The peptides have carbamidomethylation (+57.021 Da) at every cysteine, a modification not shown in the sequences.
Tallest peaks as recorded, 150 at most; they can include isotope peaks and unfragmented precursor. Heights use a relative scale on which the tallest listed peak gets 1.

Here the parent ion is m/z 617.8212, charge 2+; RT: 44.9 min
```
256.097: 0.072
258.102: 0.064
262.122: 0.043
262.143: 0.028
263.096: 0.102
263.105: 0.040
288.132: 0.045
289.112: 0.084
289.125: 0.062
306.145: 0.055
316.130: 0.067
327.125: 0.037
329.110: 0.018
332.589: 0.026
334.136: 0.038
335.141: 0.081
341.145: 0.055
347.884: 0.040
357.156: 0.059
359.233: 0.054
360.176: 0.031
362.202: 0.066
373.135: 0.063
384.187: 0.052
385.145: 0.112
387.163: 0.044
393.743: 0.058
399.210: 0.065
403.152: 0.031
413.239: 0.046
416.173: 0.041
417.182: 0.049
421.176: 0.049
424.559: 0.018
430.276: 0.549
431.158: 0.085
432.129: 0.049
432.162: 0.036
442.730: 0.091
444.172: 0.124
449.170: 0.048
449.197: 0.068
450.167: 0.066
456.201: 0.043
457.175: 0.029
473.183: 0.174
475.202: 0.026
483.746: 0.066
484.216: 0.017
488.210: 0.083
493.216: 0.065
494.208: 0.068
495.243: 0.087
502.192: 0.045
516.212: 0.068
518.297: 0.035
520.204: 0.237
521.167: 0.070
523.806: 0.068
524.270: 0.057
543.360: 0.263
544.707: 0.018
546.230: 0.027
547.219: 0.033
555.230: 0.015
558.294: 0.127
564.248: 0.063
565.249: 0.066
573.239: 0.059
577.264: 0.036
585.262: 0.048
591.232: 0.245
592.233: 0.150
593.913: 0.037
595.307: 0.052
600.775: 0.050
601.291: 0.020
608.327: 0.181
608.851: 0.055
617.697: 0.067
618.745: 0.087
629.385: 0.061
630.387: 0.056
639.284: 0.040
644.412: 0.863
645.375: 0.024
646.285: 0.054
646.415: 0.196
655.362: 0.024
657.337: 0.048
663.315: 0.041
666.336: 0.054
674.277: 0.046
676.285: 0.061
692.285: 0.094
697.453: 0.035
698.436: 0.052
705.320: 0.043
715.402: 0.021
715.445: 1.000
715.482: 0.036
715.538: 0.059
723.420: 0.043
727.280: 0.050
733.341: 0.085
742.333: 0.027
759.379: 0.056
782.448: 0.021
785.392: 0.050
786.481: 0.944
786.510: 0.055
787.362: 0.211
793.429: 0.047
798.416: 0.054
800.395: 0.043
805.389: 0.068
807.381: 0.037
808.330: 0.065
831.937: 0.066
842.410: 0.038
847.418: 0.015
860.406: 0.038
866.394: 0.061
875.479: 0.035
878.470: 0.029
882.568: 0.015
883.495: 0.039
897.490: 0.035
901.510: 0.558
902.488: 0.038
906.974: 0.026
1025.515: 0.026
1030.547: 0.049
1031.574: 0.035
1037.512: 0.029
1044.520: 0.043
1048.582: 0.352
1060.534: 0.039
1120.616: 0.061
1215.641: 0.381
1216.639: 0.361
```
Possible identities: {"N[Deamidated]AFDAATIAALR": "99%"}
PTMs: deamidation on N1
Chemical formula: C54H87N15O18
Mass error: -6.1 ppm
Matched intensity: 48%
Bonds covered: 9 of 11
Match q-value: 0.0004
Source protein: Methylglutaconyl-CoA hydratase (CCNA_02251, A0A0H3CA75)
Protein positions: 43-54
Precursor neutral mass: 1233.628 Da
Order not shown by the fragments: N1-A2, A10-L11
Identified fragments:
ion	m/z
y(3)+	359.233
y(4)+	430.276
y(5)+	543.360
y(6)+	644.412
y(7)+	715.445
y(8)+	786.481
y(8)++	393.743
y(9)+	901.510
y(10)+	1048.582
b(3)+	334.136
b(4)+	449.170
b(5)+	520.204
b(6)+	591.232
b(7)+	692.285
b(8)+	805.389
b(11)+	1060.534
y(9)-H2O+	883.495
y(10)-H2O+	1030.547
b(3)-H2O+	316.130
b(4)-H2O+	431.158
b(5)-H2O+	502.192
b(6)-H2O+	573.239
b(7)-H2O+	674.277
b(8)-H2O+	787.362
a(3)+	306.145
int(FD)	263.105
b(4)-H2O+ M+1	432.162
b(6)+ M+1	592.233

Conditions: The sample under study is from Caulobacter vibrioides NA1000. The sample: strain: NA1000; medium: PYE. Peptides were produced with trypsin as the protease. MS/MS acquired on timsTOF Pro.